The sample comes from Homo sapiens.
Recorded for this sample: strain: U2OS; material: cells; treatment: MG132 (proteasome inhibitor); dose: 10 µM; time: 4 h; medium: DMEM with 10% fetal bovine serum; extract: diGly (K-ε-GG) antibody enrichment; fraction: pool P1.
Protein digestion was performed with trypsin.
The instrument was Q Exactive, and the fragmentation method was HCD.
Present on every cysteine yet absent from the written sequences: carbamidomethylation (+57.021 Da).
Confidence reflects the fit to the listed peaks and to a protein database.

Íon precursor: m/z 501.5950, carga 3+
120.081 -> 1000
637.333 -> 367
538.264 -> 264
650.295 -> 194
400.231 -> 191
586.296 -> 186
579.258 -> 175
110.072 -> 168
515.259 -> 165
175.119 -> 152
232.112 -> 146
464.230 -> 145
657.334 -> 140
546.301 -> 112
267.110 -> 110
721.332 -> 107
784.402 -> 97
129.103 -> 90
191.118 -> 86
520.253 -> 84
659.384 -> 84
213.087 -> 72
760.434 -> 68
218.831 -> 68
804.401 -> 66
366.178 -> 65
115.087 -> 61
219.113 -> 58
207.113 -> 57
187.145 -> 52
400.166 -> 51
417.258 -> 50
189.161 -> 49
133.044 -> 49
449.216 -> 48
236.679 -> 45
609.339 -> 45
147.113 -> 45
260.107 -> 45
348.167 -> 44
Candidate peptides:
1. CVSAPDLTIEK[+114.0429]R (prob. 99%)
Chemical formula: C62H107N19O22S
Calculated monoisotopic mass: 1501.7559 Da
Error: +4.8 ppm
Backbone bonds with an ion: 6 of 11
Protein: E3 ubiquitin-protein ligase RNF169 (RNF169, Q8NCN4)
Position in protein: 337-348
Observed mass: 1501.763 Da
Marked peaks: 175.119 [y1], 417.258 [y2], 546.301 [y3], 659.384 [y4], 760.434 [y5], 260.107 [b2], 400.231 [y2-NH3], 400.166 [b4-H2O], 133.044 [a1], 232.112 [a2]
Looks chimeric with: HEVTAVFAADAM[+15.9949]AR/3 at m/z 502.25, with 267.110 [b2], 366.178 [b3], 464.230 [y4], 538.264 [b5], 579.258 [y5], 637.333 [b6], 650.295 [y6], 721.332 [y7], 784.402 [b7]